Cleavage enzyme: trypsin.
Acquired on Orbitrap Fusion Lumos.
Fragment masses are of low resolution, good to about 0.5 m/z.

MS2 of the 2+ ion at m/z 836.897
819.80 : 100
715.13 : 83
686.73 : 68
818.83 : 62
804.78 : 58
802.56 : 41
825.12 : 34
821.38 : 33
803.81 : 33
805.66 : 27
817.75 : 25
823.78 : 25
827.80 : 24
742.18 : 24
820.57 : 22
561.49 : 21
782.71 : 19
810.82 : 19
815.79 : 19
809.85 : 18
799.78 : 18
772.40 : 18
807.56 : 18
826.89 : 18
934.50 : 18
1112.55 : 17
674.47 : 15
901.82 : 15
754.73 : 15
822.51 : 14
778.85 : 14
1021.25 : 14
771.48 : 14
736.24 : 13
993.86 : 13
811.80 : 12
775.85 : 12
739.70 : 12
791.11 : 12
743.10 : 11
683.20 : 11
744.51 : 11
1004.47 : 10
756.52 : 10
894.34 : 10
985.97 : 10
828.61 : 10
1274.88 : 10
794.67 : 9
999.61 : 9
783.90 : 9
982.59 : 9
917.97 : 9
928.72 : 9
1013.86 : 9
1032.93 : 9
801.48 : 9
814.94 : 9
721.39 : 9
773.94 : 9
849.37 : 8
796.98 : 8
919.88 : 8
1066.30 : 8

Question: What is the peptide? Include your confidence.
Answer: DEGPPEM(ox)VQISDAIR, probability 99%

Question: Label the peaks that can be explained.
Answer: [(561.49, "y5"), (674.47, "y6"), (686.73, "y12^2"), (715.13, "y13^2"), (772.40, "b7"), (802.56, "y7"), (999.61, "b9"), (1112.55, "b10"), (1274.88, "y11")]

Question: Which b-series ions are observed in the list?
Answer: b7, b9 and b10.